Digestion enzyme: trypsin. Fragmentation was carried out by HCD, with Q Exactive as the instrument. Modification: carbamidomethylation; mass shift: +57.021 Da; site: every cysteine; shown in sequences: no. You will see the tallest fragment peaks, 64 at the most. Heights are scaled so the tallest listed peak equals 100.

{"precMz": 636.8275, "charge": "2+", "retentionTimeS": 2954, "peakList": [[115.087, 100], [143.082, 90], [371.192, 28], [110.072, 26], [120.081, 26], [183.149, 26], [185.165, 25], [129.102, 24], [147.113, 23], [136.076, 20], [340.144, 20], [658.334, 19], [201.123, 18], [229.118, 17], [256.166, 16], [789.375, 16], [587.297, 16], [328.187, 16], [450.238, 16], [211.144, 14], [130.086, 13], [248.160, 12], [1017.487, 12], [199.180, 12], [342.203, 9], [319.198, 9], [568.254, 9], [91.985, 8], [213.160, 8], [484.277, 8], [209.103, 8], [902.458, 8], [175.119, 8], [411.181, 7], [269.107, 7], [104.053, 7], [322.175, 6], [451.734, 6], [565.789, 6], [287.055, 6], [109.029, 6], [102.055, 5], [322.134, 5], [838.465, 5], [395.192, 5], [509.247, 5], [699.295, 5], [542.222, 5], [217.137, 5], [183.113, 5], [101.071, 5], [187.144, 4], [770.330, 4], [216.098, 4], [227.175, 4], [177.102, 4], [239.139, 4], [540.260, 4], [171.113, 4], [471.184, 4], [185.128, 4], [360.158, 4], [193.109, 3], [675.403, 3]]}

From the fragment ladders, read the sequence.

The neutral mass calculated from the precursor m/z 636.8275 and charge 2+ is 1271.640 Da.

y fragments, read from the C-terminus, starting with one water and one proton (19.018):
y1 147.113: +128.095 = K
y2 248.160: +101.047 = T
y3 319.198: +71.038 = A
y4 450.238: +131.040 = M
y5 587.297: +137.059 = H
y6 658.334: +71.037 = A
y7 789.375: +131.041 = M
y8 902.458: +113.083 = L/I
y9 1017.487: +115.029 = D
The last y ion falls 255.16 short of MH+, which corresponds to a gap that could be R + V

Take a proton (1.007) as the start and read the b series from the N-terminus:
b 143.082: +142.075 = a mass that would fit A + A
b 256.166: +113.084 = L/I
b 371.192: +115.026 = D
b 484.277: +113.085 = L/I

These singly charged ions give only part of the sequence: <gap 142.075>LDLMAHMATK. Any L could be I.

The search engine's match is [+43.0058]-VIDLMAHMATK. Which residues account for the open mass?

[+43.0058]-V weighs 142.074, for the gap of 142.075.
Peptide mass: 1271.637 Da (calculated).

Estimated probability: 85%
Fragment ions:
- 104.053: immonium M
- 110.072: immonium H
- 115.087: a1
- 129.102: y1-H2O
- 130.086: y1-NH3
- 143.082: b1
- 147.113: y1
- 201.123: internal-ID-CO
- 209.103: internal-AH
- 229.118: internal-ID
- 248.160: y2
- 256.166: b2
- 269.107: internal-HM
- 319.198: y3
- 340.144: internal-MAH
- 342.203: internal-IDL
- 360.158: internal-DLM
- 371.192: b3
- 395.192: y7 2+
- 411.181: internal-AHMA
- 450.238: y4
- 451.734: y8 2+
- 471.184: internal-MAHM
- 484.277: b4
- 509.247: y9 2+
- 565.789: y10 2+
- 587.297: y5
- 658.334: y6
- 789.375: y7
- 902.458: y8
- 1017.487: y9